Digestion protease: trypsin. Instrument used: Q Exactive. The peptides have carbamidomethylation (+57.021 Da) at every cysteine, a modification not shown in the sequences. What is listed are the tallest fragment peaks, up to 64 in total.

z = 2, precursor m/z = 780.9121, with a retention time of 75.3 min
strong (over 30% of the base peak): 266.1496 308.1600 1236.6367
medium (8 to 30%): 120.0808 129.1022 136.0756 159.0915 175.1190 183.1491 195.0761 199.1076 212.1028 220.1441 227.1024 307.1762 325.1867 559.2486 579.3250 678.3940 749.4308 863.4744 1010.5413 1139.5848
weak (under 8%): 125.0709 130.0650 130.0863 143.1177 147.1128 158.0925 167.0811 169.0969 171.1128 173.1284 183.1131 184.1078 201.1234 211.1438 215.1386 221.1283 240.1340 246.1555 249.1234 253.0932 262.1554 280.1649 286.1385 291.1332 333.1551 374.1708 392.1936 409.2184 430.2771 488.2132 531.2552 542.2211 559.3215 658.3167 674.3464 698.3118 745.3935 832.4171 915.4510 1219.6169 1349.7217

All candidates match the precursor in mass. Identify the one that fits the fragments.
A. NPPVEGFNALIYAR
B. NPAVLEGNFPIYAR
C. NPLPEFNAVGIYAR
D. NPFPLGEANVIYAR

Final answer: C, NPLPEFNAVGIYAR.

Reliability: 99%
Ions assigned: [(175.12, "y1"), (246.16, "y2"), (409.22, "y3"), (579.33, "y5"), (678.39, "y6"), (749.43, "y7"), (863.47, "y8"), (1010.54, "y9"), (1139.58, "y10"), (1236.64, "y11"), (1349.72, "y12"), (212.10, "b2"), (325.19, "b3"), (158.09, "y1-NH3"), (392.19, "y3-NH3"), (1219.62, "y11-NH3"), (195.08, "b2-NH3"), (307.18, "b3-H2O"), (308.16, "b3-NH3"), (184.11, "a2"), (143.12, "int. AV-CO"), (171.11, "int. AV"), (183.15, "int. PL-CO"), (199.11, "int. PE-CO"), (211.14, "int. PL"), (227.10, "int. PE"), (333.16, "int. FNA"), (374.17, "int. PEF"), (488.21, "int. PEFN"), (559.25, "int. PEFNA"), (658.32, "int. PEFNAV"), (120.08, "immonium F"), (136.08, "immonium Y")]